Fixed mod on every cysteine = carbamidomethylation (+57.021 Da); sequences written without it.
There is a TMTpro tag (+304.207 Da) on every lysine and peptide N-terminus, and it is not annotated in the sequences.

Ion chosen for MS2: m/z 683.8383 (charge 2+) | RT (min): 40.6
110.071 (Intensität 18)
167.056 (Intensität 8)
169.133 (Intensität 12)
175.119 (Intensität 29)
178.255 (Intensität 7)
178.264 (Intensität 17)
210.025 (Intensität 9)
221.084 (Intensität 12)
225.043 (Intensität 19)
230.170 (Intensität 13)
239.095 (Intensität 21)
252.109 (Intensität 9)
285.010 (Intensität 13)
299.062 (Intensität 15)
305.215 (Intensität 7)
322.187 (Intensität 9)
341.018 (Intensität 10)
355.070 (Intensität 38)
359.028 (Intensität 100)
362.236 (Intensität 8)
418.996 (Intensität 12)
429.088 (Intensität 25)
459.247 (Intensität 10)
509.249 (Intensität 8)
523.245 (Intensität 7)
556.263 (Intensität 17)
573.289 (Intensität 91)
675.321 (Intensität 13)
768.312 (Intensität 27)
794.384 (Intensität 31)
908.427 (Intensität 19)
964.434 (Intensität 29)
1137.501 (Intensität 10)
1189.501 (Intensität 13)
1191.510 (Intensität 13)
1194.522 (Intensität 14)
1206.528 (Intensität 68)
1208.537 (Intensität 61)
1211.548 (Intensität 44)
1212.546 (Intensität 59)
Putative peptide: GWMDNHFR
Probability: 99%
Modified residues: only the fixed ones | Monoisotopic mass: 1365.6573 Da | Intensity explained: 27% | Backbone bonds with an ion: 5 of 7 | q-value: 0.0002 | From protein: Apolipoprotein C-III (Apoc3, P33622) | Species: Mus musculus | Residues the ladder does not order: W2-D4
Assigned peaks: 175.119 [y1], 322.187 [y2], 459.247 [y3], 573.289 [y4], 362.236 [b1], 794.384 [b4], 908.427 [b5], 523.245 [b6++], 556.263 [y4-NH3], 675.321 [precursor-NH3++], 110.071 [H immonium], 305.215 [intact tag]

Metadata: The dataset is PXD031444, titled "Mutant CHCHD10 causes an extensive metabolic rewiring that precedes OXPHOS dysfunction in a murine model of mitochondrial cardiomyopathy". The sample analysed here came from Mus musculus. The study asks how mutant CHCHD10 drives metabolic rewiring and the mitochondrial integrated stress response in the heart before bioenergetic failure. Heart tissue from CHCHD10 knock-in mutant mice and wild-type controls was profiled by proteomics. Sample details: material: heart. For digestion, trypsin was used. Precursors were fragmented using HCD; instrument: Orbitrap Fusion Lumos.